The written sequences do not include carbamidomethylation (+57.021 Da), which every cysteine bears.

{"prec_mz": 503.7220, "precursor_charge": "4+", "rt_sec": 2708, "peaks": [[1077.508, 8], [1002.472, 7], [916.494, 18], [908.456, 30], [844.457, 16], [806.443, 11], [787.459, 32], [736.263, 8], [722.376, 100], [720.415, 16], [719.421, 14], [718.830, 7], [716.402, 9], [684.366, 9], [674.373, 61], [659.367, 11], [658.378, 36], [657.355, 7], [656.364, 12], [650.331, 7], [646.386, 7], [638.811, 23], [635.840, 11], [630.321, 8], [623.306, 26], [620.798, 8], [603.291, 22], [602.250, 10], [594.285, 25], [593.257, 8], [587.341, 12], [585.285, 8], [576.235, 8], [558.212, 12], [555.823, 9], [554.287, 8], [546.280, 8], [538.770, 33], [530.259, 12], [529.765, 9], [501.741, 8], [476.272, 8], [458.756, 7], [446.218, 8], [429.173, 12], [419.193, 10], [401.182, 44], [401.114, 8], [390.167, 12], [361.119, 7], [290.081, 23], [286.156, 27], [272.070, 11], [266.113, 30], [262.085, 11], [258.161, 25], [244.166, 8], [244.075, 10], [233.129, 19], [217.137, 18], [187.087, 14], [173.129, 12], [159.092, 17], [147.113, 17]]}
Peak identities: 147.11 = y1 | 587.34 = y4 | 674.37 = y5 | 787.46 = y6 | 916.49 = y7 | 458.76 = y7++ | 538.77 = y8++ | 603.29 = y9++ | 638.81 = y10++ | 718.83 = y11++ | 576.24 = b5 | 736.26 = b6 | 656.36 = y5-H2O | 657.36 = y5-NH3 | 529.77 = y8-H2O++ | 530.26 = y8-NH3++ | 594.29 = y9-H2O++ | 266.11 = b3-H2O | 429.17 = b4-H2O | 361.12 = int ECA | 390.17 = int PYE
Top hit: EGPYECAECEISFRHK (99%)
Molecular formula: C85H126N24O29S2 | Intensity explained: 36% | Cleavages seen: 9 of 15
Probably mixed in: VWVM(+15.99)SLEK/2 at m/z 504.27, with 286.16 = b2 | 476.27 = y4 | 623.31 = y5 | 722.38 = y6 | 908.46 = y7

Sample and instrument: Origin (species): Homo sapiens. Conditions of this sample: strain: U2OS; treatment: hydroxyurea; time: 24 h; extract: His10-SUMO-2 conjugate purification (denaturing). Enzyme: trypsin. Fragmentation type: HCD.